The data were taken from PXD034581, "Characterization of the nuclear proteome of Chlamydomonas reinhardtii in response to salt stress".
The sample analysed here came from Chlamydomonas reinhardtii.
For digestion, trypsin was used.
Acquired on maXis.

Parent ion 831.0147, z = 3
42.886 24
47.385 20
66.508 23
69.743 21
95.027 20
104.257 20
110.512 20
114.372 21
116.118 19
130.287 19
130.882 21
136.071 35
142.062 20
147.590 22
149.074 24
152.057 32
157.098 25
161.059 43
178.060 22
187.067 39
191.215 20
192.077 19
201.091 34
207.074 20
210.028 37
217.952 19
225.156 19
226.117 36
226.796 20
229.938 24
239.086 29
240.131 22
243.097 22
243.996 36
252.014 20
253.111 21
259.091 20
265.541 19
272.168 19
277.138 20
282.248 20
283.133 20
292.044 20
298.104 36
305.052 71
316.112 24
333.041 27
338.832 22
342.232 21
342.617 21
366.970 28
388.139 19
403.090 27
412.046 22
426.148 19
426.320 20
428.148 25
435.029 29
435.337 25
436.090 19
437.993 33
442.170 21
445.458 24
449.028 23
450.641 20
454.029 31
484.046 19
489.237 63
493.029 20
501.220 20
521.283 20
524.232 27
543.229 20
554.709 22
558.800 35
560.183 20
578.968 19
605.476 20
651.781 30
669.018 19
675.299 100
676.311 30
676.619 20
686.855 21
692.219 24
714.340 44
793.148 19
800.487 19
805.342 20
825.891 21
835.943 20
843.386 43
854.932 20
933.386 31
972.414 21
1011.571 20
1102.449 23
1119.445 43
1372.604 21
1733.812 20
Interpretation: RLEEGEEEEEAAGEEEGEGDAAR
Probability: 90%
Other contenders: none found
Modified residues: none | Elemental formula: C97H151N29O48 | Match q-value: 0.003 | Observed mass: 2490.022 Da
Labelled peaks: 675.299 = y7 | 489.237 = y5 | 714.340 = b6 | 843.386 = b7 | 1119.445 = y11 | 933.386 = y9 | 1372.604 = b12 | 972.414 = b8